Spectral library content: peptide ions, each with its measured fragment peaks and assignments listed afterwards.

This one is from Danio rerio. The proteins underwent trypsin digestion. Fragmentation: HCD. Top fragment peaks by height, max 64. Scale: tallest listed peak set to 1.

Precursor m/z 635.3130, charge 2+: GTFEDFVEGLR
136.076   0.09
141.066   0.08 [b2-18]
147.113   0.09
157.134   0.11
158.093   0.06 [y1-17]
159.077   0.17 [b2]
175.119   0.30 [y1]
183.150   0.06
185.129   0.07
186.090   0.04
187.072   0.06 [EG internal]
211.145   0.06
217.082   0.15 [ED-28 internal]
221.129   0.14 [TF-28 internal]
227.214   0.05
227.229   0.08
235.094   0.05
235.109   0.06 [DF-28 internal]
243.135   0.05
245.078   0.10 [ED internal]
248.161   0.11
249.124   0.37 [TF internal]
260.140   0.07
263.088   0.05
263.103   0.05 [DF internal]
277.119   0.27 [FE internal]
288.135   0.33 [b3-18]
319.141   0.08
319.199   0.11
322.188   0.07
328.199   0.05 [y3-17]
339.203   0.29
345.225   0.42 [y3]
374.135   0.05 [FED-18 internal]
392.147   0.20 [FED internal]
417.177   0.04 [b4-18]
424.294   0.04
434.226   0.05
452.288   0.07
457.241   0.04 [y4-17]
474.268   0.35 [y4]
523.323   0.13
549.253   0.08
573.337   0.46 [y5]
663.298   0.14
664.293   0.11
672.323   0.20
720.406   0.55 [y6]
734.333   0.25
785.406   0.07
786.409   0.07
818.407   0.05 [y7-17]
835.432   1.00 [y7]
847.417   0.08
848.414   0.11
914.451   0.09
915.455   0.11
918.461   0.05
919.456   0.06
946.464   0.14 [y8-18]
964.476   0.64 [y8]
985.490   0.04
986.490   0.04
1111.544   0.24 [y9]
Confidence in the match: 99%

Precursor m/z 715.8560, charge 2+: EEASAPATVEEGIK
159.077   0.05 [AS internal]
167.082   0.03
169.098   0.04 [AP internal]
175.120   0.02
195.077   0.04
201.088   0.03 [EA internal]
212.104   0.03 [ASA-18 internal]
213.088   0.06
227.215   0.01
230.114   0.02 [ASA internal]
231.098   0.16 [a2]
241.083   0.18 [b2-18]
252.099   0.02
252.135   0.03 [PAT-18 internal]
259.093   0.22 [b2]
270.109   0.05 [EAS-18 internal]
270.146   0.04 [PAT internal]
284.125   0.05
285.109   0.03
288.120   0.02 [EAS internal]
312.120   0.13 [b3-18]
316.115   0.02 [EEG internal]
317.219   0.04 [y3]
330.130   0.06 [b3]
341.147   0.03
351.203   0.02
356.146   0.03
359.157   0.02 [EASA internal]
369.142   0.02
369.213   0.03 [PATV internal]
371.157   0.04
381.142   0.27
399.152   0.14 [b4-18]
417.162   0.03 [b4]
424.184   0.03
425.167   0.02
428.252   0.02 [y4-18]
442.194   0.02
443.176   0.01
446.262   0.09 [y4]
452.178   0.04
460.206   0.02
463.255   0.04 [y9-18(2+)]
470.189   0.04 [b5-18]
472.259   0.17 [y9(2+)]
480.246   0.02
498.257   0.04 [PATVE internal]
557.294   0.02 [y5-18]
575.305   0.10 [y5]
609.288   0.02
627.300   0.05 [PATVEE internal]
666.312   0.03
674.374   0.07 [y6]
684.322   0.07
769.412   0.03
775.421   0.13 [y7]
779.397   0.02
797.406   0.05
846.459   0.11 [y8]
925.501   0.04 [y9-18]
943.512   1.00 [y9]
1014.550   0.15 [y10]
1101.582   0.15 [y11]
1172.620   0.13 [y12]
Confidence in the match: 99%

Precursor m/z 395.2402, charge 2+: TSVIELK
84.045   0.27 [imm(E-18)]
84.081   0.20 [imm(K-17)]
86.097   1.00 [imm(L/I)]
98.060   0.10
102.055   0.04 [imm(E)]
104.053   0.20
110.072   0.07
116.071   0.29
120.081   0.10
129.103   0.36 [y1-18]
130.087   0.17 [y1-17]
136.076   0.07
143.082   0.24
143.118   0.09
145.061   0.08
147.113   0.42 [y1]
159.113   0.24 [SV-28 internal]
161.092   0.98 [a2]
171.077   0.15 [b2-18]
171.113   0.08
175.119   0.08
185.165   0.17 [VI-28 internal]
187.108   0.15 [SV internal]
189.087   0.57 [b2]
197.129   0.03
198.124   0.07
201.124   0.07
213.160   0.18 [VI internal]
215.140   0.09 [IE-28 internal]
225.124   0.04 [IE-18 internal]
226.119   0.05
227.218   0.07
242.187   0.08 [y2-18]
243.134   0.33 [IE internal]
260.197   0.80 [y2]
270.145   0.18 [b3-18]
282.182   0.03 [SVI-18 internal]
288.156   0.04 [b3]
300.192   0.10 [SVI internal]
303.080   0.03
319.174   0.05
342.203   0.31 [VIE internal]
356.219   0.06 [IEL internal]
364.221   0.13
371.230   0.36 [y3-18]
389.240   0.34 [y3]
401.240   0.04 [b4]
411.225   0.05
429.235   0.17 [SVIE internal]
432.257   0.05
455.287   0.04 [VIEL internal]
475.270   0.03
489.279   0.27
502.324   0.89 [y4]
507.299   0.04
547.298   0.06
561.334   0.03
601.393   0.81 [y5]
620.319   0.13
670.417   0.05 [y6-18]
677.341   0.39
688.425   0.69 [y6]
690.371   0.04
698.409   0.04
Confidence in the match: 99%

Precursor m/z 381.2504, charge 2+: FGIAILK
84.081   0.03 [imm(K-17)]
86.097   0.28 [imm(L/I)]
103.055   0.01
120.081   1.00 [imm(F)]
129.103   0.05 [y1-18]
130.087   0.05 [y1-17]
143.118   0.01 [GI-28 internal]
147.113   0.09 [y1]
157.134   0.02 [IA-28 internal]
171.113   0.02 [GI internal]
177.103   0.06 [a2]
185.129   0.05 [IA internal]
205.098   0.07 [b2]
227.216   0.02
227.232   0.01
242.150   0.14 [GIA internal]
242.185   0.02 [y2-18]
260.197   0.16 [y2]
298.213   0.04 [IAI internal]
318.182   0.03 [b3]
327.239   0.03
355.234   0.09 [GIAI internal]
373.282   0.04 [y3]
389.220   0.02 [b4]
440.324   0.01
444.319   0.10 [y4]
468.320   0.01
557.404   0.05 [y5]
614.425   0.22 [y6]
614.488   0.01
Confidence in the match: 99%

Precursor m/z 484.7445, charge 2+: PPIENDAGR
110.072   0.07
112.087   0.02 [imm(R-17)]
126.055   0.11
129.103   0.12
147.112   0.02
155.553   0.02
158.093   0.04 [y1-17]
167.118   0.03 [a2]
175.119   0.11 [y1]
175.720   0.02
182.997   0.02
183.150   0.42 [PI-28 internal]
195.113   0.03 [b2]
211.145   0.13 [PI internal]
227.212   0.07
227.228   0.18
243.134   0.03 [IE internal]
269.093   0.02
284.814   0.02
301.434   0.02
303.178   0.29 [y3]
330.510   0.02
340.185   0.04 [PIE internal]
418.205   0.04 [y4]
427.222   0.02
427.704   0.04 [y8-17(2+)]
436.218   0.52 [y8(2+)]
436.810   0.02
437.241   0.03 [b4]
515.221   0.03 [y5-17]
532.249   0.22 [y5]
569.257   0.04 [PIEND internal]
643.281   0.06 [y6-18]
644.265   0.05 [y6-17]
661.219   0.03
661.291   0.73 [y6]
666.310   0.09 [b6]
672.262   0.03
774.376   0.54 [y7]
774.458   0.04
784.358   0.03
812.392   0.02
854.405   0.02 [y8-17]
871.429   1.00 [y8]
Confidence in the match: 99%